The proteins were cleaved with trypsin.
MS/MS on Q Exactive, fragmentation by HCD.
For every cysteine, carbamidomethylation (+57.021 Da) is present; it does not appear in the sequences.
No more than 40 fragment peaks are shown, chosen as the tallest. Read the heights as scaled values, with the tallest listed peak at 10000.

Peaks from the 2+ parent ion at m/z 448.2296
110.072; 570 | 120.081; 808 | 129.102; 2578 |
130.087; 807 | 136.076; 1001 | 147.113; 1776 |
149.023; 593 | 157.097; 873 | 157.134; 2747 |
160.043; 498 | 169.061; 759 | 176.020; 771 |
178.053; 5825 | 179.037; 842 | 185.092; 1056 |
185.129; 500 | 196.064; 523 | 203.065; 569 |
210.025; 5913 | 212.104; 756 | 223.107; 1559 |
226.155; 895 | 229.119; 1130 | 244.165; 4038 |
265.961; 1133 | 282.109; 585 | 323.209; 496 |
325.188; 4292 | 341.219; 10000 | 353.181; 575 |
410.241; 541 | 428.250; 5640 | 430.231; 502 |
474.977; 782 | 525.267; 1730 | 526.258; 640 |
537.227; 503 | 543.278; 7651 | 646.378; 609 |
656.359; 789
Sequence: [Gln->pyro-Glu]-QGAIDSPPK [near certain]
Modifications: cyclisation to pyroglutamate on the N-terminus
Monoisotopic mass: 894.4447 Da
Backbone bonds with an ion: 7 of 8
Fragment assignments: y1 (147.113), y2 (244.165), y3 (341.219), y4 (428.250), y5 (543.278), y6 (656.359), b2 (169.061), b4 (353.181), y1-18 (129.102), y1-17 (130.087), y2-18 (226.155), y3-18 (323.209), y4-18 (410.241), y5-18 (525.267), b6-18 (537.227), a3 (212.104), a4 (325.188), int(SP-28) (157.097), int(AI-28) (157.134), int(SP) (185.092), int(AI) (185.129), int(DS) (203.065), int(ID) (229.119)